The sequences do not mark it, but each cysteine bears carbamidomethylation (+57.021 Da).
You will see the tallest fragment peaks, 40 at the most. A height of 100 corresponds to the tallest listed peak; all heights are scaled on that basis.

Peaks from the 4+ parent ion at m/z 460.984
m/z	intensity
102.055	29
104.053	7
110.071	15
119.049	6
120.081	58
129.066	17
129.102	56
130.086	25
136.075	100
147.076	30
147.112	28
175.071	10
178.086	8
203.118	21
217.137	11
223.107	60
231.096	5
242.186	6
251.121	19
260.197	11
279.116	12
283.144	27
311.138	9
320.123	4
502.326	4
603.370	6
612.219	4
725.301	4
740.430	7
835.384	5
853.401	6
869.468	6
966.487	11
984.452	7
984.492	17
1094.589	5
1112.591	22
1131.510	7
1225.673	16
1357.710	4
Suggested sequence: SSYFMLKDEHTELLK
Match confidence: 0.99
Modifications: none; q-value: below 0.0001; Protein match: Benzoyl-CoA reductase, subunit C (HMPREF9195_01437, A0AA87NRR8); Location: 202-216; Measured neutral mass: 1839.907 Da
Matched peaks:
102.055	29	immonium E
104.053	7	immonium M
110.071	15	immonium H
119.049	6	unknown
120.081	58	immonium F
129.066	17	unknown
129.102	56	y1-H2O
130.086	25	y1-NH3
136.075	100	immonium Y
147.076	30	a2
147.112	28	y1
175.071	10	b2
178.086	8	unknown
203.118	21	unknown
217.137	11	unknown
223.107	60	unknown
231.096	5	int TE
242.186	6	y2-H2O
251.121	19	int FM-CO
260.197	11	y2
279.116	12	int FM
283.144	27	int YF-CO
311.138	9	int YF
320.123	4	b3-H2O
502.326	4	y4
603.370	6	y5
612.219	4	unknown
725.301	4	unknown
740.430	7	y6
835.384	5	unknown
853.401	6	unknown
869.468	6	y7
966.487	11	y8-H2O
984.452	7	unknown
984.492	17	y8
1094.589	5	y9-H2O
1112.591	22	y9
1131.510	7	unknown
1225.673	16	y10
1357.710	4	unknown

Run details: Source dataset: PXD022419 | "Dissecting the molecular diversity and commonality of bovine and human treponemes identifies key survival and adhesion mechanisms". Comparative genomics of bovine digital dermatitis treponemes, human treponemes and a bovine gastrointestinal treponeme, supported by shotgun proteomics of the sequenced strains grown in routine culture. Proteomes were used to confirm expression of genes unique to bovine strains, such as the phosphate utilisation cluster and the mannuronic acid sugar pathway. Proteolysis was carried out with trypsin. The measurements were made on Q Exactive.